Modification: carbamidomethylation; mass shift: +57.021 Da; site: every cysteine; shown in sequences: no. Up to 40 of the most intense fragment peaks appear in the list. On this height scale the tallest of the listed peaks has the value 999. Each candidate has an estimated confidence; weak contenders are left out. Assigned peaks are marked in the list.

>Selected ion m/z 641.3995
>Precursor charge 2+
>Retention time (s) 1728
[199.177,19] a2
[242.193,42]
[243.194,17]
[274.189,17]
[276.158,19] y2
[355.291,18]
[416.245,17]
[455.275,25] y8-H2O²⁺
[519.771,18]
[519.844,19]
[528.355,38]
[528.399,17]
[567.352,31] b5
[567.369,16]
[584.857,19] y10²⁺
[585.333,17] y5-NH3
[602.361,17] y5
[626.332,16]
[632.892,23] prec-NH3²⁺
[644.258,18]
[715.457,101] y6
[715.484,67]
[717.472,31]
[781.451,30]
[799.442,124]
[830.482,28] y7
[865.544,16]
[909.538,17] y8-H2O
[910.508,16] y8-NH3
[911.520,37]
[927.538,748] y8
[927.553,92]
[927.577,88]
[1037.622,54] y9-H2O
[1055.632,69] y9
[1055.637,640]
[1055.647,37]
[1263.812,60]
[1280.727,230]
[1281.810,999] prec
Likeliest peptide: LIKPDLGRIEK (99%)
Mods: none | Bond coverage: 7 of 10 | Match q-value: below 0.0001 | Neutral mass: 1280.784 Da | Order not shown by the fragments: G7-I9, E10-K11

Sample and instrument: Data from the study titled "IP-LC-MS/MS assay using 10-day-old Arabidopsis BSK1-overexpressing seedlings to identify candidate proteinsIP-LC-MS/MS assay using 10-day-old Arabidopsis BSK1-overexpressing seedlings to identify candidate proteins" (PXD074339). The sample comes from Arabidopsis thaliana. The study seeks proteins that interact with the kinase BSK1 in Arabidopsis. Peptides were produced with trypsin as the protease. Instrument and fragmentation method: timsTOF Pro, CID.